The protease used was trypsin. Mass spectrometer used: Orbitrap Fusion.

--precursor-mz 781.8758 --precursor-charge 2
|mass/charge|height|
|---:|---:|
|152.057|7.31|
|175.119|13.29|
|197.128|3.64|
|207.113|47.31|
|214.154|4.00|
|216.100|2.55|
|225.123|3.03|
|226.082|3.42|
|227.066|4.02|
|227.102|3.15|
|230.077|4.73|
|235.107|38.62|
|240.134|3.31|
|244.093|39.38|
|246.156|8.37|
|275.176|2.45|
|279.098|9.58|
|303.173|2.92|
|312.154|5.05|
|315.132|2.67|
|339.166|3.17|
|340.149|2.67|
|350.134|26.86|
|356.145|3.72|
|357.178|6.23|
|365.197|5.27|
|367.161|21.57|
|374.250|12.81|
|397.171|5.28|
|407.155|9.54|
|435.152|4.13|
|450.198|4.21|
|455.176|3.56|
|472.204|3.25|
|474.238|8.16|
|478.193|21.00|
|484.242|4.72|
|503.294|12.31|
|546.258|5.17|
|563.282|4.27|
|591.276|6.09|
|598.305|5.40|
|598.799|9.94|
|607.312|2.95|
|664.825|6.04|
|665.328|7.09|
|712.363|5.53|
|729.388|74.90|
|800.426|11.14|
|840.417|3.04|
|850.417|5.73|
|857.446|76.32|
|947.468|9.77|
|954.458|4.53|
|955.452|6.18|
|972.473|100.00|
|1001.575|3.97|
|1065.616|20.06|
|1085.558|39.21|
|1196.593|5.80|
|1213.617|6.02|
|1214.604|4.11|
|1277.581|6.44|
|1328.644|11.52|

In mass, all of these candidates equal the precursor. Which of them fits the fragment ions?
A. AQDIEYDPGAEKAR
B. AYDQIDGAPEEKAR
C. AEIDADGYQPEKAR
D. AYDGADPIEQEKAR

Result: B, AYDQIDGAPEEKAR. Matched fragment ions of the b and y series: 5 for A, 17 for B, 4 for C and 13 for D.

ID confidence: almost certain
Peak assignments: y(1) = 175.119 | a(2) = 207.113 | int. DQ-CO = 216.100 | int. PE = 227.102 | b(2) = 235.107 | int. DQ = 244.093 | y(2) = 246.156 | int. YD = 279.098 | b(3) = 350.134 | int. PEE = 356.145 | int. DQI = 357.178 | y(3) = 374.250 | int. YDQ = 407.155 | a(4) = 450.198 | int. DQID = 472.204 | b(4) = 478.193 | int. PEEK = 484.242 | y(4) = 503.294 | a(5) = 563.282 | b(5) = 591.276 | y(11)-H2O++ = 598.305 | y(11)-NH3++ = 598.799 | y(11)++ = 607.312 | y(12)++ = 664.825 | y(12)++ isotope = 665.328 | y(6)-NH3 = 712.363 | y(6) = 729.388 | y(7) = 800.426 | y(8)-NH3 = 840.417 | y(8) = 857.446 | y(9)-H2O = 954.458 | y(9)-NH3 = 955.452 | y(9) = 972.473 | y(10) = 1085.558 | y(11)-NH3 = 1196.593 | y(11) = 1213.617 | y(12) = 1328.644